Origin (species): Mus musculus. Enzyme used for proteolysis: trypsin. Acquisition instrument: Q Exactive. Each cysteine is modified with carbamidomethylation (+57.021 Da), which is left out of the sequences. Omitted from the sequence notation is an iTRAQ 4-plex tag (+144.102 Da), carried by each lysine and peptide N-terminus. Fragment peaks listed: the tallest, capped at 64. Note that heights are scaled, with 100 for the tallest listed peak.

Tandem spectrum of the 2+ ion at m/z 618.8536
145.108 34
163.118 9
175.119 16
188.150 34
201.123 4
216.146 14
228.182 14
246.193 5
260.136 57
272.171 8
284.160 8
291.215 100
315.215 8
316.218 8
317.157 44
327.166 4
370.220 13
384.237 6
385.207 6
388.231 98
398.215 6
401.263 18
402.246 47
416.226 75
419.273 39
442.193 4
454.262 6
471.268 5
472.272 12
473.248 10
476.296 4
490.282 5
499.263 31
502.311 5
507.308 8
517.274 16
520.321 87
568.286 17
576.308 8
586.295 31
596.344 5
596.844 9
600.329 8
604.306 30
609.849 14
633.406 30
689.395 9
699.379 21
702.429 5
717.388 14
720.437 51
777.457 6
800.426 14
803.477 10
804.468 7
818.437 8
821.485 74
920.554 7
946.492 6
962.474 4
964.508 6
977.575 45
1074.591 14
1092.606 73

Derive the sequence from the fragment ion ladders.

The uncharged mass of the precursor at m/z 618.8536 (2+) is 1235.693 Da.

y ions in order from the C-terminus, measured from water plus a proton (19.018):
y1 291.215: +272.197 = K(+144.10)
y2 419.273: +128.058 = Q
y3 520.321: +101.048 = T
y4 633.406: +113.085 = L/I
y5 720.437: +87.031 = S
y6 821.485: +101.048 = T
y7 920.554: +99.069 = V
y8 977.575: +57.021 = G
Remaining mass between the last y ion and MH+: 259.12 = perhaps D, after taking off the terminal +144.10

b ions, from the N-terminus, starting at a proton (1.007):
b1 260.136: +259.129 = perhaps D, after taking off the terminal +144.10
b2 317.157: +57.021 = G
b3 416.226: +99.069 = V
b4 517.274: +101.048 = T
b5 604.306: +87.032 = S
b6 717.388: +113.082 = L/I
b7 818.437: +101.049 = T
b8 946.492: +128.055 = Q
MH+ less water exceeds the last b ion by 272.20, corresponding to K(+144.10)

These singly charged ions give only part of the sequence: [259.129 Da]GVTSLTQK. Mass does not tell L from I, so L stands for either.

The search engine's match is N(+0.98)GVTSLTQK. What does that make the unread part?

259.129 Da is (+144.10)-N(+0.98), whose residues add up to 259.129.
Calculated mass 1235.697 Da; observed 1235.693 Da.

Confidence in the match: 0.99
Assigned peaks:
- 145.108: whole tag
- 201.123: VT internal
- 260.136: b1
- 291.215: y1
- 317.157: b2
- 388.231: a3
- 398.215: b3-H2O
- 401.263: y2-H2O
- 402.246: y2-NH3
- 416.226: b3
- 419.273: y2
- 499.263: b4-H2O
- 502.311: y3-H2O
- 517.274: b4
- 520.321: y3
- 576.308: a5
- 586.295: b5-H2O
- 604.306: b5
- 609.849: prec-H2O^2
- 633.406: y4
- 689.395: a6
- 699.379: b6-H2O
- 702.429: y5-H2O
- 717.388: b6
- 720.437: y5
- 800.426: b7-H2O
- 803.477: y6-H2O
- 818.437: b7
- 821.485: y6
- 920.554: y7
- 946.492: b8
- 977.575: y8